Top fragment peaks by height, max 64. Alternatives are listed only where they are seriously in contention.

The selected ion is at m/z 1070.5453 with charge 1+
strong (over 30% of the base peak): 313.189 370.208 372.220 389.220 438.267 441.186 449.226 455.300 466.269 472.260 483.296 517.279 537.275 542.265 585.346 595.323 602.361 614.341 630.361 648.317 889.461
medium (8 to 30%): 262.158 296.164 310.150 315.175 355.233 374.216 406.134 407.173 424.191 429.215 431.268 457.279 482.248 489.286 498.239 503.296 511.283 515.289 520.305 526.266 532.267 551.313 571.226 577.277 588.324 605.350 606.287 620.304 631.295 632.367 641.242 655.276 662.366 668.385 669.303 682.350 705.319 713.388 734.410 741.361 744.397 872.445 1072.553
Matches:
  GLAQIFMQY [0.99]
Modified residues: none
Theoretical neutral mass: 1069.5267 Da
Precursor error: +10.6 ppm
Backbone bonds with an ion: 5 of 8
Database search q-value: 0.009
Protein match: Vacuolar protein sorting-associated protein 11 homolog (VPS11, Q9H270)
Location: 386-394
Assigned peaks: y2 = 310.150, LAQ internal = 313.189, b4 = 370.208, QIF internal = 389.220, FMQ internal = 407.173, y3 = 441.186, a5 = 455.300, b5-NH3 = 466.269, b5 = 483.296, y4-NH3 = 571.226, a6 = 602.361, b6 = 630.361, b7-NH3 = 744.397, b8-NH3 = 872.445, b8 = 889.461

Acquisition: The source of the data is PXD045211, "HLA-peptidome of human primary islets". Species of origin: Homo sapiens. Experimental condition: material: pancreatic islets; clinical group: non-diabetic donor; treatment: none (untreated); extract: HLA class I-bound peptides (W6/32 immunoprecipitation). Keep in mind that nobody digested this sample with a protease before measuring it. Instrument | timsTOF SCP.